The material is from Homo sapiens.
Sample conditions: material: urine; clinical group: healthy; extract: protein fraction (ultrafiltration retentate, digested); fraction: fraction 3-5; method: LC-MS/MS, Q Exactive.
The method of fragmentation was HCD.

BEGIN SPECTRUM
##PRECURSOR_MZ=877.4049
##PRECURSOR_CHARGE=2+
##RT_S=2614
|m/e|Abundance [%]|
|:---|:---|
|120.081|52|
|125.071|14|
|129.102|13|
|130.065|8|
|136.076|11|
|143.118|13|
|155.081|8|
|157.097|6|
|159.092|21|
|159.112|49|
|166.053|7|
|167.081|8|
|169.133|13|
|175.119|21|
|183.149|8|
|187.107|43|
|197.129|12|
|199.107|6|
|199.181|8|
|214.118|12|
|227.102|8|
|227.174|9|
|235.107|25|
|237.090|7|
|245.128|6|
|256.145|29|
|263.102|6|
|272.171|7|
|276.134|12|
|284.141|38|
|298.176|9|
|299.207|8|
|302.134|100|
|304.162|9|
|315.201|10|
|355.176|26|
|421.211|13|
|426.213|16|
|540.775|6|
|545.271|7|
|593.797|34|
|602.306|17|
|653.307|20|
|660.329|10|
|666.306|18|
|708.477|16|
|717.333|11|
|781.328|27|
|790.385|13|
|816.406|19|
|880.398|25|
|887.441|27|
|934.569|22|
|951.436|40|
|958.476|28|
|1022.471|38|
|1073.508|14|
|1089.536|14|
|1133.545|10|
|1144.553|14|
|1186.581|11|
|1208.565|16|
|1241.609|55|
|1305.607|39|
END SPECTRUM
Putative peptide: SVDFPWAAVDNMM[Oxidation]VR
Assignment confidence: 0.50
Competing matches: SVDFPWAAVDNM[Oxidation]MVR - 0.50
From protein: Neuronal growth regulator 1 (NEGR1, Q7Z3B1)
Taxon: Homo sapiens
Measured neutral mass: 1752.795 Da
Fragment ions for the leading candidate:
175.119	y(1)
666.306	y(5)
781.328	y(6)
880.398	y(7)
951.436	y(8)
1022.471	y(9)
1305.607	y(11)
653.307	y(11) 2+
187.107	b(2)
302.134	b(3)
602.306	y(5)-CH4SO
717.333	y(6)-CH4SO
816.406	y(7)-CH4SO
887.441	y(8)-CH4SO
958.476	y(9)-CH4SO
1144.553	y(10)-CH4SO
1241.609	y(11)-CH4SO
159.112	a(2)
235.107	int DF-CO
245.128	int FP
256.145	int PW-CO
263.102	int DF
284.141	int PW
355.176	int PWA
426.213	int PWAA
120.081	immonium F
159.092	immonium W